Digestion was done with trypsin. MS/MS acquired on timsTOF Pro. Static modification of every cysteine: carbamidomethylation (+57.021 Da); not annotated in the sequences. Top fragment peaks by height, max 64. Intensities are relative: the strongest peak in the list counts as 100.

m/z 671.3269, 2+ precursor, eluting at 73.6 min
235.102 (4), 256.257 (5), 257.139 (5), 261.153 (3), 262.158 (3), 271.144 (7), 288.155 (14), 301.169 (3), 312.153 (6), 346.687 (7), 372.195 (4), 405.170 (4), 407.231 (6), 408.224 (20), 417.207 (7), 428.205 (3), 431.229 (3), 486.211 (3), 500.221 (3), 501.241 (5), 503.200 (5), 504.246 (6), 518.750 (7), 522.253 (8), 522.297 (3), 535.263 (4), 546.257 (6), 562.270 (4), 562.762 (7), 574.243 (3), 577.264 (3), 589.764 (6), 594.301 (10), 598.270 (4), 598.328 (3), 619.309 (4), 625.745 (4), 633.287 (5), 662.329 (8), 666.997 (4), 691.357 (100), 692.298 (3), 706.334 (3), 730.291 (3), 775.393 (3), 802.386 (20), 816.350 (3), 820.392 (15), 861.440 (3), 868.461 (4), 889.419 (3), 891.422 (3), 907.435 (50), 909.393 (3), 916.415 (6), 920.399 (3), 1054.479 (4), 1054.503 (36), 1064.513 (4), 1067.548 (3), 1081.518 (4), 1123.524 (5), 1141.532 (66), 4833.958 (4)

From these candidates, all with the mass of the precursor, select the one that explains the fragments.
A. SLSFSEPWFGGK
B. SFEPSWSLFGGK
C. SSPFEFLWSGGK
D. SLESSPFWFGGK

Option A: SLSFSEPWFGGK.

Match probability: 99%
Assignments:
691.357 y6+
1141.532 y10+
907.435 y8+
1054.503 y9+
408.224 y4+
802.386 y7-H2O+
820.392 y7+
288.155 b3+
594.301 y5+
662.329 precursor-H2O++
522.253 b5+
518.750 y9-H2O++
417.207 b4-H2O+
562.762 y10-NH3++
504.246 b5-H2O+
916.415 b8-H2O+
633.287 b6-H2O+
1123.524 y10-H2O+
1081.518 b9+
562.270 y10-H2O++
619.309 y11-NH3++
261.153 y3+
889.419 y8-H2O+